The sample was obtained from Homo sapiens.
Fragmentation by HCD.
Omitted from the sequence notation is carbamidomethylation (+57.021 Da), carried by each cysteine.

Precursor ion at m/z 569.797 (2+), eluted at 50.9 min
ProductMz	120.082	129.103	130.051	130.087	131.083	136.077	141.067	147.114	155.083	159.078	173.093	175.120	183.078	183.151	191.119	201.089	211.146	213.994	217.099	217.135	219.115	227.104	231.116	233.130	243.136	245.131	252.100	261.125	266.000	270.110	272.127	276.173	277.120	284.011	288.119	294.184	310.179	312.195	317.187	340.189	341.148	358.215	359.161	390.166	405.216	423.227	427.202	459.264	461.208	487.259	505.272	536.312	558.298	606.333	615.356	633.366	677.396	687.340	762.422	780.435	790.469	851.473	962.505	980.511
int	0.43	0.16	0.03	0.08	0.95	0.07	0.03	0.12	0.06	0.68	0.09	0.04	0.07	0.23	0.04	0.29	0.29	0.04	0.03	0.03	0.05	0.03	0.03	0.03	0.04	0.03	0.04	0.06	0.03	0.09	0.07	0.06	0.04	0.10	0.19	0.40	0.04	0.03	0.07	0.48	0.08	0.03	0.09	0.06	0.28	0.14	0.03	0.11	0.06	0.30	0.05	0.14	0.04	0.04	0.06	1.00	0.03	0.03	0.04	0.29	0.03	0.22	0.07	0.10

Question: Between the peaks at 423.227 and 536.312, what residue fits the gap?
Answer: The match is leucine or isoleucine (L/I): gap 113.085, residue mass 113.084.

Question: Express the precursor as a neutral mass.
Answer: 1137.579 Da, i.e. (m/z − 1.00728) × 2.

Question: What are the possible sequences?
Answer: SAEAFPLEFK (prob. 99%)

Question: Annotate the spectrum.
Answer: imm. F = 120.082, y1-H2O = 129.103, y1-NH3 = 130.087, a2 = 131.083, b2-H2O = 141.067, y1 = 147.114, b2 = 159.078, AE-CO internal = 173.093, AE-H2O internal = 183.078, PL-CO internal = 183.151, AF-CO internal = 191.119, AE internal = 201.089, PL internal = 211.146, FP-CO internal = 217.135, AF internal = 219.115, LE internal = 243.136, FP internal = 245.131, b3-H2O = 270.110, AEA internal = 272.127, y2-H2O = 276.173, EF internal = 277.120, b3 = 288.119, y2 = 294.184, y5++ = 317.187, PLE internal = 340.189, b4-H2O = 341.148, FPL internal = 358.215, b4 = 359.161, y3-H2O = 405.216, y3 = 423.227, FPLE internal = 487.259, y4 = 536.312, y5-H2O = 615.356, y5 = 633.366, y6-H2O = 762.422, y6 = 780.435, y7 = 851.473, y8-H2O = 962.505, y8 = 980.511